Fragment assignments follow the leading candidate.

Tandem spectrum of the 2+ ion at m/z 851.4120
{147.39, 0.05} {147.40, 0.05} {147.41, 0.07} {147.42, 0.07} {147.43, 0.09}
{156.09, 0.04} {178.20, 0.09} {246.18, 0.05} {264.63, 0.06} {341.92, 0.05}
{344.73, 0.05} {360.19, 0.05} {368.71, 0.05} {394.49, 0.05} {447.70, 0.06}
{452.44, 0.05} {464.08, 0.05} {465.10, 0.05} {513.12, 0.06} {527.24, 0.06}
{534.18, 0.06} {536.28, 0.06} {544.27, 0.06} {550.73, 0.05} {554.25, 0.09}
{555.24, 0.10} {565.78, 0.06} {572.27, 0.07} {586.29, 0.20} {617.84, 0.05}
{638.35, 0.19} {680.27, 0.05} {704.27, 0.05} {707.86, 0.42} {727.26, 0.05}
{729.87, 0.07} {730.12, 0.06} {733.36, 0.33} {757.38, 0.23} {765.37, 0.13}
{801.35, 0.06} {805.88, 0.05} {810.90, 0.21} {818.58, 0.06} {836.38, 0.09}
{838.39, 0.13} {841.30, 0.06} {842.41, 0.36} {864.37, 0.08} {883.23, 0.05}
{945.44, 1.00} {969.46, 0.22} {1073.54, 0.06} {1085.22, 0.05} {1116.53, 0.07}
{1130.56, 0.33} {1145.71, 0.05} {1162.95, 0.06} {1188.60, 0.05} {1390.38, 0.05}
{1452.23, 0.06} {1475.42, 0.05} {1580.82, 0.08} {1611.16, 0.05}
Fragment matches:
360.19	y3
586.29	y5
733.36	y6
945.44	y8
1073.54	y9
1130.56	y10
565.78	y10^2
707.86	y13^2
765.37	y14^2
572.27	b6
757.38	b8
969.46	b10
1116.53	b11
554.25	b6-H2O
555.24	b6-NH3
544.27	a6
842.41	precursor-H2O^2
Candidates:
1) ATDNGLGKPDFPEANR	99%
Modifications: none
Chemical formula: C72H112N22O26
Theoretical neutral mass: 1700.8118 Da
Mass error: -1.4 ppm
Explained intensity: 55%
Bonds covered: 8 of 15

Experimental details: The sample: run type: standard. Ion dissociation was performed by HCD. Material: synthetic peptides.